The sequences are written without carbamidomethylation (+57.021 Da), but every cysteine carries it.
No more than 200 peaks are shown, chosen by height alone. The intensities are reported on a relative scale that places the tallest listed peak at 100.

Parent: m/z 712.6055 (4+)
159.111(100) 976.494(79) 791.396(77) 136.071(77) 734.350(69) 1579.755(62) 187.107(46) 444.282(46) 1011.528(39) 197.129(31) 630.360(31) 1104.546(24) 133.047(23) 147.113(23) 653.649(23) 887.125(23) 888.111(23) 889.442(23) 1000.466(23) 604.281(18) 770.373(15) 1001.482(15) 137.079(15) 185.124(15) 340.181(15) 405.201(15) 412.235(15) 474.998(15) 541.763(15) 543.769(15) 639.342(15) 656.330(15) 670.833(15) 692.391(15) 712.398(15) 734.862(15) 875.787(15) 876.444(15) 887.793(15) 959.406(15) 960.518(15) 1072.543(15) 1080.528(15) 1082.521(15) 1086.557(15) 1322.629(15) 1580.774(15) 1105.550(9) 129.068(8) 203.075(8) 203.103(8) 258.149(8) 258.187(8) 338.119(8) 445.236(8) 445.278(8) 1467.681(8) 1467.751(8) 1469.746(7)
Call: HCAEKFNLPLEQLYQSVCWPLSK [90%]
Chemical formula: C129H195N33O36S2
Precursor mass error: +1.6 ppm
Matched intensity: 28%
Bonds covered: 8 of 22
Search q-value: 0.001
Precursor neutral mass: 2846.393 Da
Residues the ladder does not order: H1-L8, P9-Q12, L13-Y14, V17-C18, P20-S22
Peaks accounted for: 976.494 = y8, 734.350 = b12++, 444.282 = y4, 630.360 = y5, 1104.546 = y9, 147.113 = y1, 653.649 = b16+++, 1000.466 = b8, 543.769 = y9-H2O++, 1086.557 = y9-H2O, 1322.629 = b11-NH3, 1105.550 = y9 isotope, 445.236 = y7++, 1467.681 = b12

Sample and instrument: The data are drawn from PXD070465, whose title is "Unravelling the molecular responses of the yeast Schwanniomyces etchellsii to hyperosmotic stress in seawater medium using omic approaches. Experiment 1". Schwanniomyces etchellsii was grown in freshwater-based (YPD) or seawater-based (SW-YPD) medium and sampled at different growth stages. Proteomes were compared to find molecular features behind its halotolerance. The protein sample was treated with trypsin for digestion. Spectrometer: TripleTOF 6600+.